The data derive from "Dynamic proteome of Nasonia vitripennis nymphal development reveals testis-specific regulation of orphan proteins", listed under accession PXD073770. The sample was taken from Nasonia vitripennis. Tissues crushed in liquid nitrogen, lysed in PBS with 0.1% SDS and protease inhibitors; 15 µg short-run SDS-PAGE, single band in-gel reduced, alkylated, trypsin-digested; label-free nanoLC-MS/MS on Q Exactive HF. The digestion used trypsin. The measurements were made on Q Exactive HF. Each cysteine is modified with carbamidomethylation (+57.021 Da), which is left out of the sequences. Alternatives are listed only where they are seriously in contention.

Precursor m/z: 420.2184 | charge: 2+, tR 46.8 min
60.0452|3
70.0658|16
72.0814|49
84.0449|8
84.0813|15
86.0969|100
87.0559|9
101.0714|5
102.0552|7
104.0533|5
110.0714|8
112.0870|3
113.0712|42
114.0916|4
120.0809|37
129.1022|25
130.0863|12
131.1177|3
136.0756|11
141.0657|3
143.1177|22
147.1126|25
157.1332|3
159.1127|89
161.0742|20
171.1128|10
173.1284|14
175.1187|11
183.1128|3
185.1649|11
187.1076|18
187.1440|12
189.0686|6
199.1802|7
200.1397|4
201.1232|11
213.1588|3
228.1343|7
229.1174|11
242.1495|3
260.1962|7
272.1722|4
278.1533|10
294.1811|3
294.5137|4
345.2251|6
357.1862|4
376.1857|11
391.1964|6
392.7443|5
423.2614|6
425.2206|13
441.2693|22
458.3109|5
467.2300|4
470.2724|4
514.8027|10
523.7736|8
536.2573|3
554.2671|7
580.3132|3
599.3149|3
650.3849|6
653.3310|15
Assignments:
a1	60.0452
Imm-V	72.0814
Imm-E-H2O	84.0449
Imm-K-NH3	84.0813
Imm-E	102.0552
Imm-M	104.0533
Imm-F	120.0809
y1-H2O	129.1022
y1-NH3	130.0863
y1	147.1126
a2	159.1127
b2	187.1076
y2	278.1533
int. VEF	376.1857
y3	425.2206
y4-H2O	536.2573
y4	554.2671
y5	653.3310
Best candidate: SVVEFMK
ID confidence: almost certain, 99%
Also possible: -
Modifications: none; Formula: C38H62N8O11S; Theoretical neutral mass: 838.4259 Da; Precursor error: -4.3 ppm; Backbone bonds with an ion: 5 of 6; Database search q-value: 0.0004; Protein match: chitinase (100117528, A0A7M7H4J2); Taxon: Nasonia vitripennis
Likely also present: RAELEQALGIR, charge 3, m/z 419.24; its peaks: y1 175.1187, y3 345.2251, b3 357.1862, y4 458.3109, b4 470.2724, b5 599.3149